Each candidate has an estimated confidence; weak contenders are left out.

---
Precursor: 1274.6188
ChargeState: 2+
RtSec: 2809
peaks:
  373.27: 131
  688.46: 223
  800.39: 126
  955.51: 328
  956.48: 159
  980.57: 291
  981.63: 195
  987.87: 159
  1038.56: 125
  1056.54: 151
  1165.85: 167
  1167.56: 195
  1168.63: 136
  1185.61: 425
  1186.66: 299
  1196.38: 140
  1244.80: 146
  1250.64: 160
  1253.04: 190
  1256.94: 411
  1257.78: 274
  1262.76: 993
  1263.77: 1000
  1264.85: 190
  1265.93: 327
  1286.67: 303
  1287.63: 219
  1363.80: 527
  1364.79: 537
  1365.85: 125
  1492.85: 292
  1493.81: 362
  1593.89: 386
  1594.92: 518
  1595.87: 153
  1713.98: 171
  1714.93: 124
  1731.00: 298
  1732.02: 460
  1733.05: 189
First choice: SASELSGWHTETPGKYELSDVVR
Conf.: 99%
Modified residues: none
Error: -0.4 ppm
Cleavages seen: 10 of 22
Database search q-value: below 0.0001
Measured neutral mass: 2547.223 Da
Order not shown by the fragments: S1-W8, G14-K15, L18-D20, V21-R23
Annotated peaks: 373.27 [y3+], 688.46 [y6+], 980.57 [y8+], 1165.85 [y10+], 1262.76 [y11+], 1363.80 [y12+], 1492.85 [y13+], 1593.89 [y14+], 1731.00 [y15+], 955.51 [b9+], 1056.54 [b10+], 1185.61 [b11+], 1286.67 [b12+], 1732.02 [b16+], 1244.80 [y11-H2O+], 800.39 [b8-H2O+], 1038.56 [b10-H2O+], 1167.56 [b11-H2O+], 987.87 [y17++ or b18++], 1713.98 [y15-NH3+ or b16-H2O+], 1265.93 [parent-H2O++], 956.48 [b9+ isotope], 981.63 [y8+ isotope], 1168.63 [b11-H2O+ isotope], 1186.66 [b11+ isotope], 1287.63 [b12+ isotope], 1364.79 [y12+ isotope], 1733.05 [b16+ isotope]

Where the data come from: Sample source (organism): Cutibacterium granulosum DSM 20700. Digestion enzyme: trypsin. Spectra were recorded on Orbitrap Fusion Lumos using CID fragmentation. Fragment masses are of low resolution, good to about 0.5 m/z.